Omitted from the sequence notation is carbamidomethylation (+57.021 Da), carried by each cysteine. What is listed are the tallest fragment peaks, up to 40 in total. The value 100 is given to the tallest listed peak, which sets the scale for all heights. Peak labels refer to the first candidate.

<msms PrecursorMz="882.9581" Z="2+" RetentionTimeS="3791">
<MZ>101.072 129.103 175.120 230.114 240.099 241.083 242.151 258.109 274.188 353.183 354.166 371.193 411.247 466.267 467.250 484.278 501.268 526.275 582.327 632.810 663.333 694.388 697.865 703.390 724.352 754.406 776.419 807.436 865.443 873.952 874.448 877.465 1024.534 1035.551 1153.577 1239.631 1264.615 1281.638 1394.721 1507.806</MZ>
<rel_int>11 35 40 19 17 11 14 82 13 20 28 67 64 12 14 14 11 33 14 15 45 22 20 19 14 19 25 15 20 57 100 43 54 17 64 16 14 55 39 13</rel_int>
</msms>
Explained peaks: 175.120 (y1+), 274.188 (y2+), 411.247 (y3+), 526.275 (y4+), 663.333 (y5+), 776.419 (y6+), 877.465 (y7+), 1024.534 (y8+), 1153.577 (y9+), 1281.638 (y10+), 1394.721 (y11+), 697.865 (y11++), 1507.806 (y12+), 754.406 (y12++), 258.109 (b2+), 371.193 (b3+), 484.278 (b4+), 1239.631 (b10+), 1264.615 (y10-NH3+), 632.810 (y10-NH3++), 240.099 (b2-H2O+), 241.083 (b2-NH3+), 353.183 (b3-H2O+), 354.166 (b3-NH3+), 466.267 (b4-H2O+), 467.250 (b4-NH3+), 724.352 (b6-NH3+), 101.072 (a1+), 230.114 (a2+), 873.952 (precursor-H2O++), 874.448 (precursor-NH3++), 242.151 (int LQ)
Best candidate: QEILQEFTLHDHVR 99%
Mods: none
Formula: C78H121N23O24
Calculated monoisotopic mass: 1763.8955 Da
Precursor mass error: +3.5 ppm
Matched intensity: 87%
Protein match: Galactoside alpha-(1,2)-fucosyltransferase 2 (FUT2, Q10981)
Protein's organism: Homo sapiens
Neutral mass: 1763.902 Da
Residues the ladder does not order: Q1-E2

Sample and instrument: Organism of origin: Homo sapiens. Conditions of this sample: material: bladder tissue; method: LC-MS/MS, Q Exactive HF. Proteolytic enzyme: trypsin. Fragmented using HCD.